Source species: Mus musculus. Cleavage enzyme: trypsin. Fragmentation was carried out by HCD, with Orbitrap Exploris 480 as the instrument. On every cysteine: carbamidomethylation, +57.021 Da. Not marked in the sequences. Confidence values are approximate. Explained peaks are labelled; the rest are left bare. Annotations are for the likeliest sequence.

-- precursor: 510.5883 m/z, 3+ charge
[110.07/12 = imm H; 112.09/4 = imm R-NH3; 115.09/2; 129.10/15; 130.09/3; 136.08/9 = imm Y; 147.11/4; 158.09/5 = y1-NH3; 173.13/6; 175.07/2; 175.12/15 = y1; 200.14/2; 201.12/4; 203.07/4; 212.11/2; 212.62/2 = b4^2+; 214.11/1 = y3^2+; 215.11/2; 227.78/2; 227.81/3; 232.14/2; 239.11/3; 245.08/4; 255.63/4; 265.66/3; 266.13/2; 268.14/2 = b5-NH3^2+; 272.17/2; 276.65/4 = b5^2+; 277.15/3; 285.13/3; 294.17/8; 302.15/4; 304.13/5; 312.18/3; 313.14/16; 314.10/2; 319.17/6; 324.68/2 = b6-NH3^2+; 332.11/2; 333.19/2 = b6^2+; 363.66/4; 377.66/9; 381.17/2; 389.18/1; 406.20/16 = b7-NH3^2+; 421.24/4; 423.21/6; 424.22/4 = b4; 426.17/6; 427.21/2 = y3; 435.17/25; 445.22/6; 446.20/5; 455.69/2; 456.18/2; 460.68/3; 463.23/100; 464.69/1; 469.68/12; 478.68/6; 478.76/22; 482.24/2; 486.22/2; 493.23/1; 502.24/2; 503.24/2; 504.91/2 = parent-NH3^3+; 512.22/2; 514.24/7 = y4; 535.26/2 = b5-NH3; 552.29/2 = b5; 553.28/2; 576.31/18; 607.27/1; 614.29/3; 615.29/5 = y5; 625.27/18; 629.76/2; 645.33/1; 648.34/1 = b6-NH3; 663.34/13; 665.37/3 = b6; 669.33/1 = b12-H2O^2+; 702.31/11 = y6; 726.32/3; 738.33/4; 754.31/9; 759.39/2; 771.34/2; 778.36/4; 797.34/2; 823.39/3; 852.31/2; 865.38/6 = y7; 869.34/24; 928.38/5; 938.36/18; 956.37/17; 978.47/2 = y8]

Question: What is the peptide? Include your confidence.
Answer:
1. KGTHQLYSTSHDR (confidence 99%)
Further peaks fit a co-eluting peptide: RHESDEDSLGSSGR (3+), giving y2 (232.14), b2 (294.17), y3 (319.17), b3 (423.21), y5 (463.23), y6 (576.31), b5 (625.27), y7 (663.34), b6 (754.31), b7 (869.34), b8 (956.37)